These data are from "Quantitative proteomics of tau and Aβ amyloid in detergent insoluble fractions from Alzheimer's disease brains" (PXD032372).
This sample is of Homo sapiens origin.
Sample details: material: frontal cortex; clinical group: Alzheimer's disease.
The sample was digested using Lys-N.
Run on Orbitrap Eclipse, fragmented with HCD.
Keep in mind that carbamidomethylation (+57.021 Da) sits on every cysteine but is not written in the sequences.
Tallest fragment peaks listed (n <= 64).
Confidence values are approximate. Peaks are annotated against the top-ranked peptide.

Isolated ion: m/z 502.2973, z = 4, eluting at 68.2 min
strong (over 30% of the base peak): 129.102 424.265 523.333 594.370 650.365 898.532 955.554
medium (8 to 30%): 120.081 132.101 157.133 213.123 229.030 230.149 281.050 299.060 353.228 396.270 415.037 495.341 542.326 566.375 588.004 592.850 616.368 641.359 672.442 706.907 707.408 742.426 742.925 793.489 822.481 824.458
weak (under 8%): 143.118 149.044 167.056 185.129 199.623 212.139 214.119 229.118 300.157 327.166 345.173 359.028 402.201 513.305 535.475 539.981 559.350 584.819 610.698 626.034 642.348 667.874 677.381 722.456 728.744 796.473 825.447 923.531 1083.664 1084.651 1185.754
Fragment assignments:
- y1, 132.101
- internal AL-CO, 157.133
- internal AL, 185.129
- internal TK-H2O, 212.139
- internal LD, 229.118
- internal TK, 230.149
- internal ALD, 300.157
- internal DTK-H2O, 327.166
- internal DTK, 345.173
- b3, 353.228
- a4, 396.270
- b4, 424.265
- a5, 495.341
- b5, 523.333
- y10^2, 542.326
- y5, 559.350
- a6, 566.375
- b17^3, 588.004
- y11^2, 592.850
- b6, 594.370
- y12-H2O^2, 641.359
- y12^2, 650.365
- b13^2, 667.874
- y6, 672.442
- y13^2, 706.907
- y13^2 M+1, 707.408
- y14^2, 742.426
- y14^2 M+1, 742.925
- b8, 822.481
- y8, 898.532
- b9, 923.531
- y9, 955.554
Sequences that fit:
1) RPVAVALDTKGPEIRTGLI 99%
PTMs: none
Formula: C89H156N26O26
Calculated monoisotopic mass: 2005.1684 Da
Error: -4.1 ppm
Matched intensity: 72%
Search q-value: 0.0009
Protein match: Pyruvate kinase PKM (PKM, P14618)
Location: 106-124
Protein's organism: Homo sapiens
Measured neutral mass: 2005.160 Da
Peptide ends: one end was not made by the enzyme